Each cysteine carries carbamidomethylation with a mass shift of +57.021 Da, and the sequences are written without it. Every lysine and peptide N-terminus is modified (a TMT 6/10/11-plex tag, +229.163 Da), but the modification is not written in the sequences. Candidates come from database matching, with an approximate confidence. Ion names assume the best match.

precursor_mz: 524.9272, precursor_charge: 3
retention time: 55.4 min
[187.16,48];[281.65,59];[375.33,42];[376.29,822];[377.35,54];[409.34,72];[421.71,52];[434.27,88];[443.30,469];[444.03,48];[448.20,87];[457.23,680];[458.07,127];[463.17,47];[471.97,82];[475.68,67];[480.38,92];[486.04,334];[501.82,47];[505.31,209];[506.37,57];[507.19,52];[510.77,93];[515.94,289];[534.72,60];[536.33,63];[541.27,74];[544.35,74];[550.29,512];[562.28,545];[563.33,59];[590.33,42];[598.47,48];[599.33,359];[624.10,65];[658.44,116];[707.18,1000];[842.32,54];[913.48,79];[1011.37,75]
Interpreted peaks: 376.29 -> y1; 505.31 -> y2; 562.28 -> y3; 281.65 -> y3++; 658.44 -> b3; 1011.37 -> b6; 534.72 -> b7++; 599.33 -> b8++; 544.35 -> y3-H2O; 409.34 -> y6-H3PO4++; 842.32 -> b5-H3PO4; 421.71 -> b5-H3PO4++; 913.48 -> b6-H3PO4; 457.23 -> b6-H3PO4++; 486.04 -> b7-H3PO4++; 550.29 -> b8-H3PO4++; 590.33 -> b8-H2O++; 377.35 -> y1 isotope; 563.33 -> y3 isotope
Call: LWEDS[Phospho]AGEK
ID confidence: confident
Modifications: phosphorylation on S5
Theoretical neutral mass: 1571.7638 Da
Error: -2.6 ppm
Backbone bonds with an ion: 4 of 8
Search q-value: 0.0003
Protein match: Protein polybromo-1 (PBRM1, Q86U86)
Taxon: Homo sapiens

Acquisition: Taxon: Homo sapiens. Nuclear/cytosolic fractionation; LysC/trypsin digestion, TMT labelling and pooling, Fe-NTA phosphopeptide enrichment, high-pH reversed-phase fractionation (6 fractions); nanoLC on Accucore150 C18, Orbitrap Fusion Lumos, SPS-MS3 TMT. Sample conditions: strain: HEK293T; material: cells; extract: phosphopeptide enrichment (Fe-NTA); fraction: 5. The digesting enzyme was trypsin. Instrument = Orbitrap Fusion Lumos; fragmentation = CID. Expect fragment mass errors of up to 0.5 m/z.